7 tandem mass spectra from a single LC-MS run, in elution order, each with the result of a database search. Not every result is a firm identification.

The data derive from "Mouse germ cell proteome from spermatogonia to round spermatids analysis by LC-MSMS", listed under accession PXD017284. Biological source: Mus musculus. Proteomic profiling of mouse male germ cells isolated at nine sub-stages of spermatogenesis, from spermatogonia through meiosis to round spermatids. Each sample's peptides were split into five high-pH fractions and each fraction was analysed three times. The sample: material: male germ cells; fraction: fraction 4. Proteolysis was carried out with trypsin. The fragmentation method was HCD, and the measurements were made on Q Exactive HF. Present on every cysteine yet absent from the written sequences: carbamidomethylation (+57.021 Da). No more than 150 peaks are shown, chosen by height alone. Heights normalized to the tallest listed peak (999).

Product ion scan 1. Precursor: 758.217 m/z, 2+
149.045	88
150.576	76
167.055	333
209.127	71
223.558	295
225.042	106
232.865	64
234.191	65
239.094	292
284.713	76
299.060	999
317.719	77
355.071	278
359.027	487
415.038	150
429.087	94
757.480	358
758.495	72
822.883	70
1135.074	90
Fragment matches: no ion series assigned
Proposed sequence: unidentified

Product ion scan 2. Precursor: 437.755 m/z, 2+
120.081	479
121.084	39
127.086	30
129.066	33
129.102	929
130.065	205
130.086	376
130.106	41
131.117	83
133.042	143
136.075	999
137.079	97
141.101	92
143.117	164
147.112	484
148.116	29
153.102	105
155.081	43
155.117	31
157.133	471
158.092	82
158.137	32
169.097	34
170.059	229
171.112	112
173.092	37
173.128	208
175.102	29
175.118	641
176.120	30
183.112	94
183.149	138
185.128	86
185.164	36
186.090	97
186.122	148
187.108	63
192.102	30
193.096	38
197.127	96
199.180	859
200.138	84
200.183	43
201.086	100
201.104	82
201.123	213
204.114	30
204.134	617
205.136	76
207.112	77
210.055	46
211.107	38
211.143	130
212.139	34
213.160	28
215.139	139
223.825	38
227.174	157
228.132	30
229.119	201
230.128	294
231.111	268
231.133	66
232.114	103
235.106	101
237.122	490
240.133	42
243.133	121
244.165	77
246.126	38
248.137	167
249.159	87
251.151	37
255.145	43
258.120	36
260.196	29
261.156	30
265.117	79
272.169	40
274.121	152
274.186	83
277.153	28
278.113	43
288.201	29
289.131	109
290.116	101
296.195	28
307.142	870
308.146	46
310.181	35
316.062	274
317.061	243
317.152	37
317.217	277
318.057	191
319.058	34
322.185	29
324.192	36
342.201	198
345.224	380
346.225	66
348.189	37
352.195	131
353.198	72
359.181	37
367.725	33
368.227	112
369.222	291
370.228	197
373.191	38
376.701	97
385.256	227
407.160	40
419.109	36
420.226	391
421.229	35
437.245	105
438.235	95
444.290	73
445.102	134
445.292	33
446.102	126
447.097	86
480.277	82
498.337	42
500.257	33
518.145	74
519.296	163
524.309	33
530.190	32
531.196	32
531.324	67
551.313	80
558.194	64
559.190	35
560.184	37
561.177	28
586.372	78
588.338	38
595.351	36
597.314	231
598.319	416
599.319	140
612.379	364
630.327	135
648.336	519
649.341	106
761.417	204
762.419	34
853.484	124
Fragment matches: 129.10 (y1-H2O); 130.09 (y1-NH3); 130.11 (y1-H2O isotope); 133.04 (imm. C(cam)); 147.11 (y1); 148.12 (y1 isotope); 199.18 (a2); 200.18 (a2 isotope); 227.17 (b2); 289.13 (y2-H2O); 290.12 (y2-NH3); 307.14 (y2); 308.15 (y2 isotope); 324.19 (IEV-H2O internal); 342.20 (IEV internal); 373.19 (VLC internal); 420.23 (y3); 421.23 (y3 isotope); 519.30 (y4); 630.33 (y5-H2O); 648.34 (y5); 649.34 (y5 isotope); 761.42 (y6); 762.42 (y6 isotope)
Proposed sequence: IIEVLCK (fairly high, 95%)
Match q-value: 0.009

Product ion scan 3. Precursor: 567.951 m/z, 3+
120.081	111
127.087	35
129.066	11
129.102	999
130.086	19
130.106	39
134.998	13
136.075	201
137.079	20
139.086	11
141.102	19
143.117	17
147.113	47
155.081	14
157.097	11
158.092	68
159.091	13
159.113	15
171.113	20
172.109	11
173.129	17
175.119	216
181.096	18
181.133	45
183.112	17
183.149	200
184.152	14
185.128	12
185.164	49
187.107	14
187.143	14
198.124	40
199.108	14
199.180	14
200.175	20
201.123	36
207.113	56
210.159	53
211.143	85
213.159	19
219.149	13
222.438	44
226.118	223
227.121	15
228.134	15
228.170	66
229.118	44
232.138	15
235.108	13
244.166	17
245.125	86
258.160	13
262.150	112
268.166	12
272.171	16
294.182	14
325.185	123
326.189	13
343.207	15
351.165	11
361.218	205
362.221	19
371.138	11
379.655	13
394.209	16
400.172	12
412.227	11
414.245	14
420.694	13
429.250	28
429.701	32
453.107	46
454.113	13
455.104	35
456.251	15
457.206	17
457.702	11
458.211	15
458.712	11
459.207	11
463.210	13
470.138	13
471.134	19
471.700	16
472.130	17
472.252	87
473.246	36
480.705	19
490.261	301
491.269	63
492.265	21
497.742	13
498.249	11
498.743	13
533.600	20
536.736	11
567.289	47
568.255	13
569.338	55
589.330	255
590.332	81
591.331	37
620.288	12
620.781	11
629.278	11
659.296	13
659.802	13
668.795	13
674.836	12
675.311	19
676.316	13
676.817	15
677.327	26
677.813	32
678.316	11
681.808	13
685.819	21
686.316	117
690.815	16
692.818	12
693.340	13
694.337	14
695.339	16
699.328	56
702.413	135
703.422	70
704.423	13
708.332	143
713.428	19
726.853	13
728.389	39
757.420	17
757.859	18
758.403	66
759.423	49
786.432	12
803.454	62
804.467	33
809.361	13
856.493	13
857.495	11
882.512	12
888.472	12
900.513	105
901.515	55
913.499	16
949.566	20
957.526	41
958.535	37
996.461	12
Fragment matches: no ion series assigned
Proposed sequence: not identified

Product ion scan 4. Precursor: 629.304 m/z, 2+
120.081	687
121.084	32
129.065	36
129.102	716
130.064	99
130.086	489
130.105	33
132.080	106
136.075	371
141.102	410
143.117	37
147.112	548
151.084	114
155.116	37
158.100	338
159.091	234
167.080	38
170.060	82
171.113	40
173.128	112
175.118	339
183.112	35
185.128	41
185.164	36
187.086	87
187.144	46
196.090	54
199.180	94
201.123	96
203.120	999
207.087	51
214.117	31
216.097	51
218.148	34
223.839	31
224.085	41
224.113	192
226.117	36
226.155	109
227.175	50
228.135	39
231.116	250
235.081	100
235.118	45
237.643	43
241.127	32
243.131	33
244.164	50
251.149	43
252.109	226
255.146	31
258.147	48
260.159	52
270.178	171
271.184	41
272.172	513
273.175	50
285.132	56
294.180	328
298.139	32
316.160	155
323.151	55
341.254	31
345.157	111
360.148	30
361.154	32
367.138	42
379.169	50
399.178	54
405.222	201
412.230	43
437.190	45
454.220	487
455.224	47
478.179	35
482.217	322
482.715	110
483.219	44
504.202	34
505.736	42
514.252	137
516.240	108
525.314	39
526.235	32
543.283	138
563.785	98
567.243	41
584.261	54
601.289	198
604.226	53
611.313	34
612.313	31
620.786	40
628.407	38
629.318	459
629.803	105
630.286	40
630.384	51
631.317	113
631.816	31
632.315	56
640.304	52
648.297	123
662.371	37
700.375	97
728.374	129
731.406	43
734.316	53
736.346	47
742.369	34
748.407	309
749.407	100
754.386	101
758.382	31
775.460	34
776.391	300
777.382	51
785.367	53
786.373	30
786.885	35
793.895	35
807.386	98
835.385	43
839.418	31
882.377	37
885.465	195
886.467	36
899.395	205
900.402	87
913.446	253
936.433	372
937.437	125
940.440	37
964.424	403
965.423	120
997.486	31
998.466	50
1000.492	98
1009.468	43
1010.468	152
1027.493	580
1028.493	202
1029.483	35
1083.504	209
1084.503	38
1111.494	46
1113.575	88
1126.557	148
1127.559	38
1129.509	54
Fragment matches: no ion series assigned
Proposed sequence: no confident match

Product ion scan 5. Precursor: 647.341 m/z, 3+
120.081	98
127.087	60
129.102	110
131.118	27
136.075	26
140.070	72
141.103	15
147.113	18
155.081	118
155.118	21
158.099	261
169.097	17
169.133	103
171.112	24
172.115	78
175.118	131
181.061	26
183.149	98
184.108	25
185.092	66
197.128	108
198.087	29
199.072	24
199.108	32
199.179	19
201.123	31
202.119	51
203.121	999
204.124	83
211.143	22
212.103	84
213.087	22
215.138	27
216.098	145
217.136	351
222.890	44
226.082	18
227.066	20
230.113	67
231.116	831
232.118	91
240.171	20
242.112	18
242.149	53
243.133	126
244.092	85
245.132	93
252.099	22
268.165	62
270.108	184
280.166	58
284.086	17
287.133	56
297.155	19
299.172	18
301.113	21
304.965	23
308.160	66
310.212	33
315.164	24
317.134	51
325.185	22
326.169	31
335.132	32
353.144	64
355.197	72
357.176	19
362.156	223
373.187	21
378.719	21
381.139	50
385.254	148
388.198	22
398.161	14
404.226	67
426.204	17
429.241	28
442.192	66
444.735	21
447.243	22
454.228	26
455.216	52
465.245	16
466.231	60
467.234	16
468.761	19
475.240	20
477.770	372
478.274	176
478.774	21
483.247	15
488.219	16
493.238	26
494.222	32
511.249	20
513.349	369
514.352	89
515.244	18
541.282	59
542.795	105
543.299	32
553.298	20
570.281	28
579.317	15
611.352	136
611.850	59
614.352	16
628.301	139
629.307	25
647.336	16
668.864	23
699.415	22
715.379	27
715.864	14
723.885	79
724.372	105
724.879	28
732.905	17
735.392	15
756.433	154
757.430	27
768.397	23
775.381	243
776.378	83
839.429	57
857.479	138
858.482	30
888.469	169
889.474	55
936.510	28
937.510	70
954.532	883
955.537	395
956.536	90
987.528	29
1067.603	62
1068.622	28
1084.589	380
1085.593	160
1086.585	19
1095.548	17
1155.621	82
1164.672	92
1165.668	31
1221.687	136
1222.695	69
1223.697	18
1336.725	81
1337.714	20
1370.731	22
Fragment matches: no ion series assigned
Proposed sequence: unidentified
Some peaks fit a peptide that may have been co-isolated: QTLEVSQAPVIFSHSAAR (3+, m/z 647.67): 175.12 (y1); 230.11 (b2); 404.23 (y4); 541.28 (y5); 775.38 (y7); 888.47 (y8); 1084.59 (y10); 1155.62 (y11)

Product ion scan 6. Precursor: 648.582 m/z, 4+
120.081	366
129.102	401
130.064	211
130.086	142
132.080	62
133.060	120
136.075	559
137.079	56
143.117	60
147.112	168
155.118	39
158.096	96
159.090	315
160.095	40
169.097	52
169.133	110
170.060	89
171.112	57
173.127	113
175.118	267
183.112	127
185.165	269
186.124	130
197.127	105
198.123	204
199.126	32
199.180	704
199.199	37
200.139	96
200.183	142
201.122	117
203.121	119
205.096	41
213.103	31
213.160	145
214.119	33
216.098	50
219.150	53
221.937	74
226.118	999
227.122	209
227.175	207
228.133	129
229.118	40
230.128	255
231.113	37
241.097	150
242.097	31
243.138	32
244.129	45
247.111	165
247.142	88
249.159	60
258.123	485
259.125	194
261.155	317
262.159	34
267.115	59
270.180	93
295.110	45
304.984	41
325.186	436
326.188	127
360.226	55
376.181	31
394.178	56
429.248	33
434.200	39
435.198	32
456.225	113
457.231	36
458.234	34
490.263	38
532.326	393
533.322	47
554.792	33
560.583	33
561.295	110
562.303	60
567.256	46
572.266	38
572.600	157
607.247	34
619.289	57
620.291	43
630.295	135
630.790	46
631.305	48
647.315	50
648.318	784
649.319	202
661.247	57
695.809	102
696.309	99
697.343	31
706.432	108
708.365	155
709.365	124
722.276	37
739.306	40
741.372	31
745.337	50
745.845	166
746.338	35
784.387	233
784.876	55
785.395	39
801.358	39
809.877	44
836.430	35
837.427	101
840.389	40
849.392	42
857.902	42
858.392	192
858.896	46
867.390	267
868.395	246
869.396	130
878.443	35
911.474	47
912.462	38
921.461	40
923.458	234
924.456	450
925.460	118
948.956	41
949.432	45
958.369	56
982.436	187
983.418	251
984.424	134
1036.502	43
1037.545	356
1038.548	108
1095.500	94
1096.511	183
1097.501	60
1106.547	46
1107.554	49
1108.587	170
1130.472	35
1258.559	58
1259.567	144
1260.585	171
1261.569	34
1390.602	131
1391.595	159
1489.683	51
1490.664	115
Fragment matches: 120.08 (imm. F); 175.12 (y1); 185.17 (a2); 213.16 (b2); 270.18 (b3); 532.33 (y4); 697.34 (y12(2+)); 784.39 (y14(2+)); 911.47 (b10); 921.46 (y7); 948.96 (y17(2+)); 1096.51 (y21-NH3(2+)); 1106.55 (y9); 1107.55 (y9 isotope)
Proposed sequence: VLGIGSPASELSSSSINAHHDPFLR (fairly high, 90%)
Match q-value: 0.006
Likely interfering peptide: LLPQVMYLDGYDRDNK (3+, m/z 647.32): 147.11 (y1); 227.18 (b2); 261.16 (y2); 376.18 (y3); 867.39 (y7); 1095.50 (y9); 1258.56 (y10)

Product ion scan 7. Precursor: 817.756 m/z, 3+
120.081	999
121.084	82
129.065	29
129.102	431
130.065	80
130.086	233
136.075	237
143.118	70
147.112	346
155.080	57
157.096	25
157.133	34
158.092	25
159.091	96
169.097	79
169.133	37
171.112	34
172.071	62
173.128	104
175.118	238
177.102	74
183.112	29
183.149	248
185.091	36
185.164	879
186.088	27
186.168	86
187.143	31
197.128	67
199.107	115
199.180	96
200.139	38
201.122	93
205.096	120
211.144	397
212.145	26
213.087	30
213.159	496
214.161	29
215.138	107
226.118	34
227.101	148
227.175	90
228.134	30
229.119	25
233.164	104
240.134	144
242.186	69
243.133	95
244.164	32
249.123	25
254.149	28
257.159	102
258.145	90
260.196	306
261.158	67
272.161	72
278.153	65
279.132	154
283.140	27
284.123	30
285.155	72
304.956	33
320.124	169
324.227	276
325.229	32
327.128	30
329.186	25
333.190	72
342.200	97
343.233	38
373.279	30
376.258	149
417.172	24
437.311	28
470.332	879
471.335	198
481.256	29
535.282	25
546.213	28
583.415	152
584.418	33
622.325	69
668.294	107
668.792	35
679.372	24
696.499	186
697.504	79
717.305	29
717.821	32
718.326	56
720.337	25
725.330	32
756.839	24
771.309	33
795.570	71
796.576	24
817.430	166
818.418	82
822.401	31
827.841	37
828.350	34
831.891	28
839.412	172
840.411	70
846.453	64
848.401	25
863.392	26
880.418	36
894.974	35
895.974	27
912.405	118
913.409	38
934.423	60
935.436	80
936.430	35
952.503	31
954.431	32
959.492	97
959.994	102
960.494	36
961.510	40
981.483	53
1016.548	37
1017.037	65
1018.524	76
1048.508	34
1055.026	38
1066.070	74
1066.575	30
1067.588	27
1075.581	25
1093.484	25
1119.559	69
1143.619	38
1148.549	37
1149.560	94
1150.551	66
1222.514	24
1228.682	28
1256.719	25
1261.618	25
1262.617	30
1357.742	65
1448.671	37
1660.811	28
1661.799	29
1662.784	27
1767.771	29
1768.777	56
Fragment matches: no ion series assigned
Proposed sequence: unidentified